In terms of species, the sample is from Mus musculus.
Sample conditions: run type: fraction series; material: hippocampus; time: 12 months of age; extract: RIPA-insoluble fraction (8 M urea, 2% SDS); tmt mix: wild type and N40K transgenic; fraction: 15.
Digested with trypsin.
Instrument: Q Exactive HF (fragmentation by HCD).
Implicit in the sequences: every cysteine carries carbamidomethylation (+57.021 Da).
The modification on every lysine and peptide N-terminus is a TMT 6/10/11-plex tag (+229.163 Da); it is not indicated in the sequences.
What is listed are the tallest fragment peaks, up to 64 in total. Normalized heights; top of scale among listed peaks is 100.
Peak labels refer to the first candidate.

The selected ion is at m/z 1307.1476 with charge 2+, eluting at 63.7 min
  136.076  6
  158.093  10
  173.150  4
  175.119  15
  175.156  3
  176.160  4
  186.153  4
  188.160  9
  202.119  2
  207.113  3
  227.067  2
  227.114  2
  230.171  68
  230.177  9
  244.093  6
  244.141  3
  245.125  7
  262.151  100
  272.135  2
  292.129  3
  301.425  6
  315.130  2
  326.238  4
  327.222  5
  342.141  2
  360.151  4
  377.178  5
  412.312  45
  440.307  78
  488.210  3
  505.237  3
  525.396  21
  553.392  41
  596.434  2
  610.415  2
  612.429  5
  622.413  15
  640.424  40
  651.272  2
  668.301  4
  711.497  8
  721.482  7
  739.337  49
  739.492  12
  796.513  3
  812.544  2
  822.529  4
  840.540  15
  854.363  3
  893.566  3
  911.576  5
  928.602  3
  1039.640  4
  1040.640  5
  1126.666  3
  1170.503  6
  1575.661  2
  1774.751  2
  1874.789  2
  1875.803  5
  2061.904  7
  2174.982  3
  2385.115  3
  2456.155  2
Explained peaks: y1 (175.119); y2 (262.151); y3 (377.178); y4 (505.237); y5 (668.301); y6 (739.337); y7 (854.363); y10 (1170.503); y17 (1874.789); b1 (327.222); b2 (440.307); b3 (553.392); b4 (640.424); b5 (739.492); b6 (840.540); b7 (911.576); b8 (1039.640); b9 (1126.666); y1-NH3 (158.093); y2-H2O (244.141); y2-NH3 (245.125); y3-NH3 (360.151); y4-NH3 (488.210); y5-NH3 (651.272); b4-H2O (622.413); b5-H2O (721.482); b6-H2O (822.529); b7-H2O (893.566); a2 (412.312); a3 (525.396); a4 (612.429); a5 (711.497); a6 (812.544); internal QD (244.093); internal YQ (292.129); internal QDA (315.130); imm. Y (136.076); intact tag (230.171); b8 iso1 (1040.640); y17 iso1 (1875.803)
Best hit: PLISVTAQSSTESTQDAYQDSR (0.99)
Formula: C106[13C]4H178N29[15N]O43 | Theoretical neutral mass: 2612.2769 Da | Mass error: +1.4 ppm | From protein: Disks large-associated protein 2 (Dlgap2, Q8BJ42) | Protein positions: 628-649 | Observed mass: 2612.281 Da